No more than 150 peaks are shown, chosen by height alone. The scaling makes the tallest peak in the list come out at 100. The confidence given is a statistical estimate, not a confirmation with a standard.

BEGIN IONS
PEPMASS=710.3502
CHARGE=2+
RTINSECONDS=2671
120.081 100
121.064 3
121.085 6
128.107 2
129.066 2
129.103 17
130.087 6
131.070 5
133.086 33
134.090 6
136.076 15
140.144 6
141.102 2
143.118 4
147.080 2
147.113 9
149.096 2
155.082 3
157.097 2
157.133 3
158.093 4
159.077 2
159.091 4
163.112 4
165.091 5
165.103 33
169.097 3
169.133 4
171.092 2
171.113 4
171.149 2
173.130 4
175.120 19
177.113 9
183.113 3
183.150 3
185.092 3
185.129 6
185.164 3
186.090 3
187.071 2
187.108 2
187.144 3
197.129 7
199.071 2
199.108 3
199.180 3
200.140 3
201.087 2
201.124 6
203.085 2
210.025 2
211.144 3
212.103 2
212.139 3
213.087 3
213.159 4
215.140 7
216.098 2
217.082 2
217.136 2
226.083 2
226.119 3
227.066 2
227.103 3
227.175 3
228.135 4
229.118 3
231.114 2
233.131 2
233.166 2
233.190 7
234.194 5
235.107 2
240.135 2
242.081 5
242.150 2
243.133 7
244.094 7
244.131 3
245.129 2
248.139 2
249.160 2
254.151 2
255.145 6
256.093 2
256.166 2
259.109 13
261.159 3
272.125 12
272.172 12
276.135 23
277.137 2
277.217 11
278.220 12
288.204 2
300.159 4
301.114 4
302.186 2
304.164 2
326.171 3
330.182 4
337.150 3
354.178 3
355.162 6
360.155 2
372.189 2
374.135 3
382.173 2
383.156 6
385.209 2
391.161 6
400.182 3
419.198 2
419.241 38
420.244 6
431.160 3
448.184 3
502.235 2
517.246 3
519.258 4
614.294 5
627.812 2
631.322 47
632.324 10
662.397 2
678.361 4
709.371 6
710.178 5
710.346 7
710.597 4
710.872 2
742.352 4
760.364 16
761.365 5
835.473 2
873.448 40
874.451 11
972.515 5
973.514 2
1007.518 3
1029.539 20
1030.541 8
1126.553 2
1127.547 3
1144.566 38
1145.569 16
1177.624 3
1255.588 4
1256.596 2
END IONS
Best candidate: ENKKMADEDALR
Match confidence: 0.80
Observed mass: 1418.686 Da
What each peak is:
158.093 → y1-NH3
175.120 → y1
216.098 → a2
226.083 → b2-H2O
227.066 → b2-NH3
244.094 → b2
288.204 → y2
354.178 → b3-H2O
355.162 → b3-NH3
372.189 → b3
614.294 → b5-NH3
631.322 → b5
632.324 → b5 isotope
710.346 → precursor++

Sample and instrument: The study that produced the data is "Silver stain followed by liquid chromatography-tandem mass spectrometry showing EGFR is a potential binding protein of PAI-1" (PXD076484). Biological source: Homo sapiens. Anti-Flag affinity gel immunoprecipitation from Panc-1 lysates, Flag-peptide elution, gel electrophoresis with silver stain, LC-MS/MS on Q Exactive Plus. Recorded for this sample: strain: Panc-1; material: pancreatic ductal adenocarcinoma cells; treatment: pull-down with bait Flag-PAI-1; extract: anti-Flag immunoprecipitate. The peptides come from proteins digested with trypsin. Spectra were acquired by HCD fragmentation; the instrument was Q Exactive Plus.